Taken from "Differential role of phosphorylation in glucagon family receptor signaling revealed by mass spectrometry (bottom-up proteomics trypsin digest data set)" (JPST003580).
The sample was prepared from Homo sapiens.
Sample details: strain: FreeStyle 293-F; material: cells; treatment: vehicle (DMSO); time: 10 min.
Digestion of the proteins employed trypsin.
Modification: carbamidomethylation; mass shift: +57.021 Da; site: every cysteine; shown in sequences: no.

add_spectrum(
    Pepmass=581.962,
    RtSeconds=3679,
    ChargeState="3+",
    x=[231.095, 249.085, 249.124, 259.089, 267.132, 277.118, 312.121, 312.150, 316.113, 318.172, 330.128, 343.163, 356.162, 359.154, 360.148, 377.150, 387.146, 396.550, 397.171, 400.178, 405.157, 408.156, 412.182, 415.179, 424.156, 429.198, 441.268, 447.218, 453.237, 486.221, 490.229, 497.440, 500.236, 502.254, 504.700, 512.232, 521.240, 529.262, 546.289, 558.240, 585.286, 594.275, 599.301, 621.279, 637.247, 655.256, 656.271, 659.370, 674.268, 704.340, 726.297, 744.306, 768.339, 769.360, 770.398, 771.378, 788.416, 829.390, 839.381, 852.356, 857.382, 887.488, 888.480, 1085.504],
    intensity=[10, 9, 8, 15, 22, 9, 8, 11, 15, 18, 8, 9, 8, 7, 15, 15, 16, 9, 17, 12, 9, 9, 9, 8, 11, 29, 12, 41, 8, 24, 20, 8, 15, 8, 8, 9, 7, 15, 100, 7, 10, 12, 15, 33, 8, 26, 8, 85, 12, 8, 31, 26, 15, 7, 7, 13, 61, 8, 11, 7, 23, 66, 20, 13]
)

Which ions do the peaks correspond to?
y5 = 546.289; y6 = 659.370; y8 = 887.488; y7 = 788.416; y4 = 447.218; b7-H2O = 726.297; b7 = 744.306; b6-H2O = 655.256; b8 = 857.382; y3 = 318.172; b4-H2O = 397.171; internal-GEEA = 387.146; internal-GEE = 316.113; y5-NH3 = 529.262; b2 = 259.089; b10 = 1085.504; y7-NH3 = 771.378; internal-VENG = 400.178; internal-VELV = 441.268; b8-H2O = 839.381; a2 = 231.095; internal-VEN = 343.163; b4 = 415.179; a8 = 829.390; internal-EEA = 330.128; y7-H2O = 770.398

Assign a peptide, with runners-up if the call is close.
1. EEVGEEAIVELVENGK - 99%